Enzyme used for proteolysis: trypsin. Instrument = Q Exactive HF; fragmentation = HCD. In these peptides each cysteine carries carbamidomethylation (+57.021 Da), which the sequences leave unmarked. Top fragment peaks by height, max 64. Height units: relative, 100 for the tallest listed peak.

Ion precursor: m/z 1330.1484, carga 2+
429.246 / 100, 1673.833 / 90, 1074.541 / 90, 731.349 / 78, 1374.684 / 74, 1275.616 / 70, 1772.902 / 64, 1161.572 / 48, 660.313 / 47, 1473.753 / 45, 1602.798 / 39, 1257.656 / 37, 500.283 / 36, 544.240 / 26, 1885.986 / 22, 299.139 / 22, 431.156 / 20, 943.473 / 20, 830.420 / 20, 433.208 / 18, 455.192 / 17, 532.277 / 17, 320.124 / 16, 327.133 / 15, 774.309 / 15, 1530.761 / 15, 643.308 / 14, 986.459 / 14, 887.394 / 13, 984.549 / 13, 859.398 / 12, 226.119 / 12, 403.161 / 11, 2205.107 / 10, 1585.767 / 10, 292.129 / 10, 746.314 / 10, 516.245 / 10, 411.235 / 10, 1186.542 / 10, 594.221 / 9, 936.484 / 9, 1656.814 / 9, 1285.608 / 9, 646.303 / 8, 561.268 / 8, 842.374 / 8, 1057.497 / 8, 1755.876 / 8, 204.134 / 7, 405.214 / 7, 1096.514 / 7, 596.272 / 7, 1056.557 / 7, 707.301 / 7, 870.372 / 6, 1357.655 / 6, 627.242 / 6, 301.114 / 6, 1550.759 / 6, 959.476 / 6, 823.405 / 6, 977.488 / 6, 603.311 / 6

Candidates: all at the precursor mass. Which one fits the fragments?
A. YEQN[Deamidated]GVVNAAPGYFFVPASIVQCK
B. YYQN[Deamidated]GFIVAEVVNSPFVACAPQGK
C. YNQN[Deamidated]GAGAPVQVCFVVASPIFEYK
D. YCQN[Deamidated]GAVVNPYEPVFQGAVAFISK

The peptide is YYQN[Deamidated]GFIVAEVVNSPFVACAPQGK (B). Ion matches (b and y): 0 for A, 27 for B, 0 for C and 0 for D.

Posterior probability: 98%
Ions assigned: y2+ 204.134, PQ internal 226.119, YQ internal 292.129, a2+ 299.139, QN[Deamidated]G internal 301.114, N[Deamidated]GF internal 320.124, b2+ 327.133, y4-H2O+ 411.235, y4+ 429.246, N[Deamidated]GFI internal 433.208, b3+ 455.192, y5+ 500.283, b5+ 627.242, PFVACA internal 646.303, y6+ 660.313, y7+ 731.349, a6+ 746.314, b6+ 774.309, y8+ 830.420, a7+ 859.398, b7-NH3+ 870.372, b7+ 887.394, y9+ 977.488, b8+ 986.459, b9+ 1057.497, y10+ 1074.541, y11+ 1161.572, b10+ 1186.542, y12+ 1275.616, b11+ 1285.608, y13-NH3+ 1357.655, y13+ 1374.684, y14+ 1473.753, b14+ 1585.767, y15+ 1602.798, y16-NH3+ 1656.814, y16+ 1673.833, y17-NH3+ 1755.876, y17+ 1772.902, y18+ 1885.986, y21+ 2205.107